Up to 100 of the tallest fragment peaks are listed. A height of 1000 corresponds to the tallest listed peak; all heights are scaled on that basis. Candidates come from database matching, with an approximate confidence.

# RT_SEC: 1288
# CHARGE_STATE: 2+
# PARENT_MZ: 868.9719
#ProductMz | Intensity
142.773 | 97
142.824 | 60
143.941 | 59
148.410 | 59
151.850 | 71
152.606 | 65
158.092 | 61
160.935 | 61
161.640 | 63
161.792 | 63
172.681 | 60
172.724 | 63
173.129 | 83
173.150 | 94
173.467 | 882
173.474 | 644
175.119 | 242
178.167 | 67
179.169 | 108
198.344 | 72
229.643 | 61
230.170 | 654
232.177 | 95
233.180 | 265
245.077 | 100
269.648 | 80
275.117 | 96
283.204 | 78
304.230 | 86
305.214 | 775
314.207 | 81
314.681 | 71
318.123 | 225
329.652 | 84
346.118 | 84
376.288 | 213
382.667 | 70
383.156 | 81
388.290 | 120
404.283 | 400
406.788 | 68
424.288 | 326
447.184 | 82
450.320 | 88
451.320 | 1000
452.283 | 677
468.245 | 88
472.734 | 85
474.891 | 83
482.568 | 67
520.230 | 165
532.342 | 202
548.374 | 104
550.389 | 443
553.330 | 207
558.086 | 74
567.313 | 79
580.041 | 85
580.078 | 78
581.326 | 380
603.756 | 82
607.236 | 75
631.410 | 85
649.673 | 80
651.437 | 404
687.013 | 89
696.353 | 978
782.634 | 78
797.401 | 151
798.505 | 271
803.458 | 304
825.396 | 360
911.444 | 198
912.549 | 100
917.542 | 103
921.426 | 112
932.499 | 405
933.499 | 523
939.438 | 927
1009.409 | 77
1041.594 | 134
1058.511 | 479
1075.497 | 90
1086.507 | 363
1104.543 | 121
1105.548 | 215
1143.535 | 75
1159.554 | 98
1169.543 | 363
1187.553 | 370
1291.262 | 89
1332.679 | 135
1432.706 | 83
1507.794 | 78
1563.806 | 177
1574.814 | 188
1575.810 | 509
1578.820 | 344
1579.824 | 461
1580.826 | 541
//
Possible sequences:
#1 (itraq8)-FEDENFTVK(itraq8) [high]
Mods: an iTRAQ 8-plex tag on the N-terminus and an iTRAQ 8-plex tag on K9; Mass error: +2.9 ppm; Intensity explained: 43%; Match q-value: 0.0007; From protein: Peptidyl-prolyl cis-trans isomerase CPR6 (CPR6, P53691); Position in protein: 92-100; Precursor neutral mass: 1735.929 Da; Order not fixed by the main ion series: none
Fragment matches: y1 = 451.32 | b3 = 696.35 | b5 = 939.44 | tag ion = 305.21 | b1 = 452.28 | a6 = 1058.51 | y2 = 550.39 | y3 = 651.44 | b2 = 581.33 | b7 = 1187.55 | b6 = 1086.51 | b7-H2O = 1169.54 | b4 = 825.40 | a1 = 424.29 | y4 = 798.51 | a2 = 553.33 | a5 = 911.44 | a4 = 797.40 | y6 = 1041.59 | b5-H2O = 921.43 | y5 = 912.55 | a7 = 1159.55

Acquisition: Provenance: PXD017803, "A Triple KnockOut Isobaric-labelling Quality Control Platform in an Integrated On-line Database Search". The sample was sourced from Saccharomyces cerevisiae. The peptides come from proteins digested with trypsin. Fragmentation was done with HCD.